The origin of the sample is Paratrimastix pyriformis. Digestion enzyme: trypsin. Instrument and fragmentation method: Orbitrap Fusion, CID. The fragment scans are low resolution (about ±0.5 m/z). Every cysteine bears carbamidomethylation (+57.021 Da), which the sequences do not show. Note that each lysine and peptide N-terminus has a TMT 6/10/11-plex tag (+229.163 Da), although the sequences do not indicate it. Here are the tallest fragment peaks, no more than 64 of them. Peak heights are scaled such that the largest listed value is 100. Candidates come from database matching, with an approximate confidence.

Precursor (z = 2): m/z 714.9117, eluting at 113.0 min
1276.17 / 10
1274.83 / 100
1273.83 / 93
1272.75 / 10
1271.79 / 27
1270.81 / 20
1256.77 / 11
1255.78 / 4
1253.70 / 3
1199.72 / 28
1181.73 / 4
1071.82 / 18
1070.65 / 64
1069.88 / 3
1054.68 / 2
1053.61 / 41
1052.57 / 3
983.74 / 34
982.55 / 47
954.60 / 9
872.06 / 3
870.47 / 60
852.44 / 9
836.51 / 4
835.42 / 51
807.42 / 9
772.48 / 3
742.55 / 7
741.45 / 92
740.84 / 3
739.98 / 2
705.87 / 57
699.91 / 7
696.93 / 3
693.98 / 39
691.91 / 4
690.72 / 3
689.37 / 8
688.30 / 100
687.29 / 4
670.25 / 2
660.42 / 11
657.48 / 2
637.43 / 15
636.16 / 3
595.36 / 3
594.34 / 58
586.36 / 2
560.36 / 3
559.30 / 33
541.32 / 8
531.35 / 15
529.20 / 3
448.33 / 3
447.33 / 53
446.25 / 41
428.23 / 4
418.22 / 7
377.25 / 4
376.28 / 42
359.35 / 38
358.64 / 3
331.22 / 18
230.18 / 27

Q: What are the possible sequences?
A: ESLEFFAK - 0.99

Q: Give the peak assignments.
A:
  688.30 b4
  741.45 y4
  1070.65 y7
  870.47 y5
  594.34 y3
  705.87 parent-H2O^2+
  447.33 y2
  835.42 b5
  982.55 b6
  376.28 y1
  446.25 b2
  1053.61 b7
  359.35 b1
  983.74 b6 M+1
  559.30 b3
  331.22 a1
  1071.82 y7 M+1
  531.35 a3
  660.42 a4
  954.60 a6
  807.42 a5
  852.44 y5-H2O
  689.37 b4 M+1
  541.32 b3-H2O
  418.22 a2
  742.55 y4 M+1
  836.51 b5 M+1
  377.25 y1 M+1
  428.23 b2-H2O
  560.36 b3 M+1
  1052.57 y7-H2O
  595.36 y3 M+1
  448.33 y2 M+1
  1054.68 b7 M+1

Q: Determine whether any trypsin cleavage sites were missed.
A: None present.

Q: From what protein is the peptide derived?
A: Ribosome production factor 2 homolog (PAPYR_3251, A0ABQ8UQP0), residues 87 to 94.

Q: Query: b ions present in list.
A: b1, b2, b3, b4, b5, b6 and b7.